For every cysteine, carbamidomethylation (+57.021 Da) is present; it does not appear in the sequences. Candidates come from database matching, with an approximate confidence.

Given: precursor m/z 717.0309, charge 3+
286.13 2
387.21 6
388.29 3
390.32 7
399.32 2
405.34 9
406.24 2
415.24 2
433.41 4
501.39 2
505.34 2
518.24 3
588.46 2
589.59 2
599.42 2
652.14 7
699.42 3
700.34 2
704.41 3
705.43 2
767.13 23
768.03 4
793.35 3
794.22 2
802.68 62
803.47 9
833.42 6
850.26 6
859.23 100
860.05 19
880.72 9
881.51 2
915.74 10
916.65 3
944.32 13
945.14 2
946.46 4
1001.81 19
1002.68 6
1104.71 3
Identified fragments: 390.32: y3 +WGK, 505.34: y4 +D, 704.41: y6 +AK, 833.42: y7 +E, 946.46: y8 +L, 652.14: y12++, 767.13: y14++ +TE, 802.68: y15++ +A, 859.23: y16++ +L, 915.74: y17++ +I, 944.32: y18++ +G, 1001.81: y19++ +N[Deamidated], 433.41: b4, 1104.71: b11, 880.72: b17++, 599.42: b6-H2O, 405.34: a4
Top hit: FN[Deamidated]GILATEGAEVLEAKDWGK (prob. 70%)

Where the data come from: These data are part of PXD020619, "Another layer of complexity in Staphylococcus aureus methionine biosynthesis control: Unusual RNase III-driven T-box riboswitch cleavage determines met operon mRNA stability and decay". organism=Staphylococcus aureus subsp. aureus str. Newman. Protease: trypsin. Spectra were acquired by CID fragmentation. Fragment masses are of low resolution, good to about 0.5 m/z.